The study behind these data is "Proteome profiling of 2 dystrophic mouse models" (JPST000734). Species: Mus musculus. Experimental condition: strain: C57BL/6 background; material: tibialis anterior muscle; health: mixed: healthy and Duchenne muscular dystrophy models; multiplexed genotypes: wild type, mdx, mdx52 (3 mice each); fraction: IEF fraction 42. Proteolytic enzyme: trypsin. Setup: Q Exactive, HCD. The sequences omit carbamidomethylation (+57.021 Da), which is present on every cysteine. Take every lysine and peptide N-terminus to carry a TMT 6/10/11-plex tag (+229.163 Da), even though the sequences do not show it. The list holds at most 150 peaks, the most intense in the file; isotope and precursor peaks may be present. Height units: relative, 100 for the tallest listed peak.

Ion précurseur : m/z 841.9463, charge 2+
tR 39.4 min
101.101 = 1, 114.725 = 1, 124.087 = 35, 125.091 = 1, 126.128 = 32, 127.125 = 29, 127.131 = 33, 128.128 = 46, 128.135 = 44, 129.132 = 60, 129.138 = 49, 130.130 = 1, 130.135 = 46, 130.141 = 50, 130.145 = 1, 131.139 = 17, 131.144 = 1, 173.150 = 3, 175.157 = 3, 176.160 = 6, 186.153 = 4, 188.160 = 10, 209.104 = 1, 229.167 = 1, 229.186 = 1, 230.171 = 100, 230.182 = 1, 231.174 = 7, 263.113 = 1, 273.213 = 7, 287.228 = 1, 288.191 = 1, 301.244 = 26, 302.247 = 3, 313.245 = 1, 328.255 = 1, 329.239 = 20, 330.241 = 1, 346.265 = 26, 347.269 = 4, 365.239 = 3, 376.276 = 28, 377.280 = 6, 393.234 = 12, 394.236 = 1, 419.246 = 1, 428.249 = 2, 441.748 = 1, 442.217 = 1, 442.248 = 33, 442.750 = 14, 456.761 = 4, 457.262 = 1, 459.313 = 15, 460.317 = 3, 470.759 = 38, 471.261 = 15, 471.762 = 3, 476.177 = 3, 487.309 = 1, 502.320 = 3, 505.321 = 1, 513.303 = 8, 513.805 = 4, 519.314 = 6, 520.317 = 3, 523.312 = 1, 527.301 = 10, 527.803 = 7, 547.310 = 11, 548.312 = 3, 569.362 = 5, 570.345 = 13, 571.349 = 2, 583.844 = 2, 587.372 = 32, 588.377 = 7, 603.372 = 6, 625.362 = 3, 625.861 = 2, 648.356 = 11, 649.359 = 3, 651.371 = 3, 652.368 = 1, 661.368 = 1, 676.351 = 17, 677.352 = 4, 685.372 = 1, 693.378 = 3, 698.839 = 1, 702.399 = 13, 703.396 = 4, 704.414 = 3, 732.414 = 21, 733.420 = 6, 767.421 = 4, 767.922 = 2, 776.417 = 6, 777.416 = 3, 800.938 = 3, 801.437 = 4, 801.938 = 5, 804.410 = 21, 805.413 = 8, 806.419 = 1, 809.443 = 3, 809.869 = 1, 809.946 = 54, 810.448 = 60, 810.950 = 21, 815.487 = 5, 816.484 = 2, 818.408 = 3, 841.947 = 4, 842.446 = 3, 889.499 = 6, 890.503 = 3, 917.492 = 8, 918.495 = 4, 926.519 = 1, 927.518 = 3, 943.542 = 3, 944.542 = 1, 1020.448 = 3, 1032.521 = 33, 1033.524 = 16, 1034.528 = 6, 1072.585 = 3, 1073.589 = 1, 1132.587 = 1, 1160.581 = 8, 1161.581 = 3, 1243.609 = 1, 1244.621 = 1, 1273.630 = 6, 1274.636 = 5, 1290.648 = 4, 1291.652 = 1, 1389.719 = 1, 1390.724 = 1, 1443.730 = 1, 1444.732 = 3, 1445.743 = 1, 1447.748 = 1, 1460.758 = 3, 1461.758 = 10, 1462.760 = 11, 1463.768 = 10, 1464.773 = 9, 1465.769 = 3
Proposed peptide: VW(diox)EQIDQM(ox)K
Assignment confidence: good
Formula: C68[13C]8H121N15[15N]2O23S
Error: +1.7 ppm
Matched intensity: 70%
Backbone bonds with an ion: 8 of 8
Order not shown by the fragments: none
Matched peaks: 126.128 -> tag reporter; 127.125 -> tag reporter; 127.131 -> tag reporter; 128.128 -> tag reporter; 128.135 -> tag reporter; 129.132 -> tag reporter; 129.138 -> tag reporter; 130.130 -> tag reporter; 130.135 -> tag reporter; 130.141 -> tag reporter; 130.145 -> tag reporter; 131.139 -> tag reporter; 131.144 -> tag reporter; 230.171 -> intact tag; 231.174 -> intact tag 13C; 301.244 -> a1+; 302.247 -> a1+ 13C; 329.239 -> b1+; 330.241 -> b1+ 13C; 376.276 -> y1+; 377.280 -> y1+ 13C; 459.313 -> y2-CH4SO+; 460.317 -> y2-CH4SO+ 13C; 476.177 -> internal-W(diox)EQ; 519.314 -> a2+; 520.317 -> a2+ 13C; 523.312 -> y2+; 547.310 -> b2+; 548.312 -> b2+ 13C; 587.372 -> y3-CH4SO+; 588.377 -> y3-CH4SO+ 13C; 648.356 -> a3+; 649.359 -> a3+ 13C; 651.371 -> y3+; 652.368 -> y3+ 13C; 676.351 -> b3+; 677.352 -> b3+ 13C; 702.399 -> y4-CH4SO+; 703.396 -> y4-CH4SO+ 13C; 776.417 -> a4+; 777.416 -> a4+ 13C; 804.410 -> b4+; 805.413 -> b4+ 13C; 806.419 -> b4+ 13C2; 809.946 -> precursor-CH4SO++; 810.448 -> precursor-CH4SO++ 13C; 810.950 -> precursor-CH4SO++ 13C2; 815.487 -> y5-CH4SO+; 816.484 -> y5-CH4SO+ 13C; 841.947 -> precursor++; 842.446 -> precursor++ 13C; 889.499 -> a5+; 890.503 -> a5+ 13C; 917.492 -> b5+; 918.495 -> b5+ 13C; 943.542 -> y6-CH4SO+; 944.542 -> y6-CH4SO+ 13C; 1032.521 -> b6+; 1033.524 -> b6+ 13C; 1034.528 -> b6+ 13C2; 1072.585 -> y7-CH4SO+; 1073.589 -> y7-CH4SO+ 13C; 1132.587 -> a7+; 1160.581 -> b7+; 1161.581 -> b7+ 13C; 1243.609 -> b8-CH4SO+; 1244.621 -> b8-CH4SO+ 13C; 1290.648 -> y8-CH4SO+; 1291.652 -> y8-CH4SO+ 13C